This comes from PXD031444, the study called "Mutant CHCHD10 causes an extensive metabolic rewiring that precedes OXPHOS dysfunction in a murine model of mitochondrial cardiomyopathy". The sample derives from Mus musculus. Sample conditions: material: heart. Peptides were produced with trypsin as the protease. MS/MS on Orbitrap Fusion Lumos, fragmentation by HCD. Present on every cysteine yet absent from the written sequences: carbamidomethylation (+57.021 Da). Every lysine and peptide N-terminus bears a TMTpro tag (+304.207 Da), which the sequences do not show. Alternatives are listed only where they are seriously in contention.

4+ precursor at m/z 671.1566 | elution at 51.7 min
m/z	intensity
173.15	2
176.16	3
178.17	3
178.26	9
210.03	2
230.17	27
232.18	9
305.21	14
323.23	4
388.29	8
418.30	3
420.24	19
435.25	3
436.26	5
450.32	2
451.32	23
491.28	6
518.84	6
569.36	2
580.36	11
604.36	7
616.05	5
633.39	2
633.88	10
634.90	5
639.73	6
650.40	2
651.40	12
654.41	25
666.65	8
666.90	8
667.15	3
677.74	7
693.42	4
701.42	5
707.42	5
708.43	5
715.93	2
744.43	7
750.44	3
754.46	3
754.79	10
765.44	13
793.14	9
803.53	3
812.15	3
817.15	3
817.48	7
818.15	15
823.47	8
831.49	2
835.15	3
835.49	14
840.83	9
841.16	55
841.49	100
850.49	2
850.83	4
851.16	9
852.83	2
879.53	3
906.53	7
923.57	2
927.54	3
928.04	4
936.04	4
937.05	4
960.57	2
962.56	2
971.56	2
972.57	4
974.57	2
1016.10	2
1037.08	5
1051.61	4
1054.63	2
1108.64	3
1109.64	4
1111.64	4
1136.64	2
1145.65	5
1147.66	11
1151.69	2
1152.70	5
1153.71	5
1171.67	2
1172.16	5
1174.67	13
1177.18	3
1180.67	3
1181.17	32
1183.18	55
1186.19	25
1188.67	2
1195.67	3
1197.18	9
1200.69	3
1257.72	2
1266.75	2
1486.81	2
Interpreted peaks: 451.32 y1 | 580.36 y2 | 651.40 y3 | 765.44 y4 | 634.90 y6(2+) | 708.43 y7(2+) | 823.47 y9(2+) | 693.42 y10(3+) | 754.79 y12(3+) | 420.24 b1 | 491.28 b2 | 604.36 b3 | 518.84 b4(2+) | 569.36 b5(2+) | 1266.75 b6 | 633.88 b6(2+) | 707.42 b7(2+) | 923.57 b8(2+) | 616.05 b8(3+) | 639.73 b9(3+) | 1016.10 b10(2+) | 677.74 b10(3+) | 701.42 b11(3+) | 744.43 b12(3+) | 633.39 y3-H2O | 666.65 precursor-H2O(4+) | 666.90 precursor-NH3(4+) | 305.21 whole tag | 667.15 precursor-NH3(4+) 13C
Peptide matches: {"DALKTEFKANAEK": "99%"}
Modifications: only the fixed ones | Share of listed intensity explained: 26% | Cleavages seen: 12 of 12 | Protein's organism: Mus musculus | Precursor neutral mass: 2680.597 Da